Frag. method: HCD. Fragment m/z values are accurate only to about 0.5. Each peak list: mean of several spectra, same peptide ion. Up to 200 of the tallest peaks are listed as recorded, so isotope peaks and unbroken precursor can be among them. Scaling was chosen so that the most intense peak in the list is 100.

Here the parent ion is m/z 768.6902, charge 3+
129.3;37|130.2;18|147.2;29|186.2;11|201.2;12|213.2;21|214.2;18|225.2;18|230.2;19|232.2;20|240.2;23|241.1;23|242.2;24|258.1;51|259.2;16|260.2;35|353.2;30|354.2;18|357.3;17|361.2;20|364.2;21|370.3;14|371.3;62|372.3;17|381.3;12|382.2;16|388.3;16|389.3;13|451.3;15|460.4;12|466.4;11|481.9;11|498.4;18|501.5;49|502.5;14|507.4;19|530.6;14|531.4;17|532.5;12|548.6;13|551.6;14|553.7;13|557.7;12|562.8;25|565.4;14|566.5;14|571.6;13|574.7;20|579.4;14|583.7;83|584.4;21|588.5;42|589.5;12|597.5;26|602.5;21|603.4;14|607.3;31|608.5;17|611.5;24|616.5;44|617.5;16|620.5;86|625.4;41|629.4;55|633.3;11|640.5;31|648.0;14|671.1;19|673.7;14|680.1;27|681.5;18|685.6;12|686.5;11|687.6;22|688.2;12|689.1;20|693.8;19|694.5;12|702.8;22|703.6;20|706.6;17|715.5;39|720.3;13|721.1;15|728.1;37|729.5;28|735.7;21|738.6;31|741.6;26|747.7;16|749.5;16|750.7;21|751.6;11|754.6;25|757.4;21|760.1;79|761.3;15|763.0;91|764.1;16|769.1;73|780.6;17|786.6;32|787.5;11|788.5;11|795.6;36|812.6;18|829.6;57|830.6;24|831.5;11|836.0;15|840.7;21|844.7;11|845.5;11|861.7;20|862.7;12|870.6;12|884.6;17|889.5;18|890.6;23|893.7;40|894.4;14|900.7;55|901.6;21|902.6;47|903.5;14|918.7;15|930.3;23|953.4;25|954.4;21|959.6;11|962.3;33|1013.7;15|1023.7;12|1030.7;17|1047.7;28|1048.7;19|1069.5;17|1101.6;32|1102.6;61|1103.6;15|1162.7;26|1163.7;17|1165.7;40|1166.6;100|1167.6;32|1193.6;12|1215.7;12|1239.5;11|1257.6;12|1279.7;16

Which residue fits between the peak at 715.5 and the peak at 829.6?
Here the gap is 114.1, a match for asparagine (N) with its residue mass of 114.0.

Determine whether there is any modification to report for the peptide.
Yes; oxidation on M8.

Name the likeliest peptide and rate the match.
{"EDHSRPGM[Oxidation]SEDFANVDLQLK": "confident"}

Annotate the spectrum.
147.2 [y_1], 260.2 [y_2], 364.2 [b_3-H2O], 382.2 [b_3], 388.3 [y_3], 451.3 [b_4-H2O], 501.5 [y_4], 502.5 [y_4 M+1], 507.4 [b_9²⁺], 607.3 [b_5-H2O], 616.5 [y_5], 617.5 [y_5 M+1], 620.5 [b_11-H2O²⁺], 625.4 [b_5], 629.4 [b_11²⁺], 715.5 [y_6], 738.6 [b_13²⁺], 763.0 [precursor-H2O³⁺], 786.6 [b_14-H2O²⁺], 795.6 [b_14²⁺], 829.6 [y_7], 830.6 [y_7 M+1], 840.7 [y_15²⁺], 900.7 [y_8], 901.6 [y_8 M+1], 902.6 [b_16²⁺], 918.7 [y_16²⁺], 962.3 [y_17²⁺], 1030.7 [y_18²⁺ or y_9-NH3], 1047.7 [y_9], 1048.7 [y_9 M+1], 1162.7 [y_10], 1163.7 [y_10 M+1], 1257.6 [b_11]

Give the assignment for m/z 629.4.
m/z 629.4 is assigned as b_11²⁺, that is, the first 11 residues (EDHSRPGMSED), charge 2+.

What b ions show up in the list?
b3, b5, b9, b11, b13, b14 and b16.